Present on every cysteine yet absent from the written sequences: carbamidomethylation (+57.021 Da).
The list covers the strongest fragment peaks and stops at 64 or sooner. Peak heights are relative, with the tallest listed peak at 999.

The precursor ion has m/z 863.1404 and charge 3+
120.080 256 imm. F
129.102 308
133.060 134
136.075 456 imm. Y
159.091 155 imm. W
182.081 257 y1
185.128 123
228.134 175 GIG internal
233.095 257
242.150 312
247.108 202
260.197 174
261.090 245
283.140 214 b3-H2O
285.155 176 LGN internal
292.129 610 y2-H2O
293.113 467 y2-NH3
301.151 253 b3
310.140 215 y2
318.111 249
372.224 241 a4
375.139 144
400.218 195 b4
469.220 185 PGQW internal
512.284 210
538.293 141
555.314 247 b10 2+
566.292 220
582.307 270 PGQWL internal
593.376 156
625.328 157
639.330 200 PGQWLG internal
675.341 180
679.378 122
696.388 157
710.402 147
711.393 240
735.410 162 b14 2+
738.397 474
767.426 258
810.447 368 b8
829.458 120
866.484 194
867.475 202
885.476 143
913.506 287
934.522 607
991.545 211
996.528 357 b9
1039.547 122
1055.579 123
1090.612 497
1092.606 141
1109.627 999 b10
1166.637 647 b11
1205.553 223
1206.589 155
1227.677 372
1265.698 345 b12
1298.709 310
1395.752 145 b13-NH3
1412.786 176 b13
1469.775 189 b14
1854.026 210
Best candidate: VSNVKPGQWLGVFGIGGLGNLALQY
Assignment confidence: 90%
Close rivals: n/a
Chemical formula: C121H187N31O32
Precursor error: +1.4 ppm
Bonds covered: 11 of 24
Protein's organism: Staphylococcus aureus
Neutral mass: 2586.399 Da

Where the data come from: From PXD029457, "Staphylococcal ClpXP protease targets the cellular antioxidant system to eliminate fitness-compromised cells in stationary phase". The sample under study is from Staphylococcus aureus. The sample was digested using trypsin. The mass spectrometer was Orbitrap Fusion Lumos.